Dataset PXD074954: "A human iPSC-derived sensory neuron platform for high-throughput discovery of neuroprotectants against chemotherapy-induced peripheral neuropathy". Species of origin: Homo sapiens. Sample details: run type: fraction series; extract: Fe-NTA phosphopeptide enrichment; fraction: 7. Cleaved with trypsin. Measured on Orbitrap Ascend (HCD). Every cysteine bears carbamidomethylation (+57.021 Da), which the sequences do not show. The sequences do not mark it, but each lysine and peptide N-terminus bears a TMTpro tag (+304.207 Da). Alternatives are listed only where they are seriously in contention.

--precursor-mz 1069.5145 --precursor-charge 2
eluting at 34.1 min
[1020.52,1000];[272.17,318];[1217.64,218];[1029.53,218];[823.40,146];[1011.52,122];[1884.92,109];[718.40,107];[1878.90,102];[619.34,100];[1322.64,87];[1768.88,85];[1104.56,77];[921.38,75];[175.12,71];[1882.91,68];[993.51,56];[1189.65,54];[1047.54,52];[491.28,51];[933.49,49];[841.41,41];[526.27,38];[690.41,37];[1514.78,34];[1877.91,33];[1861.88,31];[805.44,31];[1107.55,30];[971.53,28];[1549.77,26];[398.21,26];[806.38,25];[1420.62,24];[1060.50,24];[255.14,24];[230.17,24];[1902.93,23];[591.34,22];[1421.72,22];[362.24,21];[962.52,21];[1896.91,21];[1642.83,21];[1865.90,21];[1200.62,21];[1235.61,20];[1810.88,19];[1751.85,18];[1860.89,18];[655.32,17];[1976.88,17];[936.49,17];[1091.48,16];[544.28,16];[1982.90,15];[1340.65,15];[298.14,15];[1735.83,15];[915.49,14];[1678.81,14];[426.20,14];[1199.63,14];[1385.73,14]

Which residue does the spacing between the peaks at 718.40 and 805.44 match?
With a residue mass of 87.03, serine (S) matches the gap of 87.04.

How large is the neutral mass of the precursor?
M = (m/z − 1.00728) × 2 = 2137.014 Da.

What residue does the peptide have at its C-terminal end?
Arginine, i.e. R.

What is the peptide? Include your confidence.
1. GEQVSQNGLPAEQGS(+79.97)PR, confident, 99%

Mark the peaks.
1020.52 (precursor-H3PO4++), 272.17 (y2+), 1217.64 (b9+), 1029.53 (b7-H2O+), 823.40 (y8-H3PO4+), 718.40 (b4+), 619.34 (b3+), 1322.64 (y13-H3PO4+), 1768.88 (b15-H3PO4+), 1104.56 (b8+), 921.38 (y8+), 175.12 (y1+), 993.51 (y10-H3PO4+), 1189.65 (a9+), 1047.54 (b7+), 491.28 (b2+), 933.49 (b6+), 526.27 (y5-H3PO4+), 690.41 (a4+), 1514.78 (b12+), 805.44 (b5+), 1107.55 (y11-H3PO4+), 1549.77 (y15-H3PO4+), 398.21 (y4-H3PO4+), 1420.62 (y13+), 1060.50 (precursor-H2O++), 255.14 (y2-NH3+), 591.34 (a3+), 1421.72 (y14-H3PO4+), 362.24 (b1+), 1642.83 (b13+), 1200.62 (b9-NH3+), 1235.61 (y12-H3PO4+), 655.32 (y6-H3PO4+), 936.49 (y9-H3PO4+), 1091.48 (y10+), 298.14 (int PAE), 915.49 (b6-H2O+), 1678.81 (y16-H3PO4+), 426.20 (int PAEQ), 1199.63 (b9-H2O+), 1385.73 (b11+)

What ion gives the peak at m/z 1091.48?
Identity of m/z 1091.48: y10+ - the last 10 residues (GLPAEQGSPR), charge 1+.

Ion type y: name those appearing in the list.
y1, y2, y8, y10 and y13.

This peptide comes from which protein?
Spectrin beta chain, non-erythrocytic 1 (SPTBN1, Q01082), residues 2124 to 2140.

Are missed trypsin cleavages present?
Zero.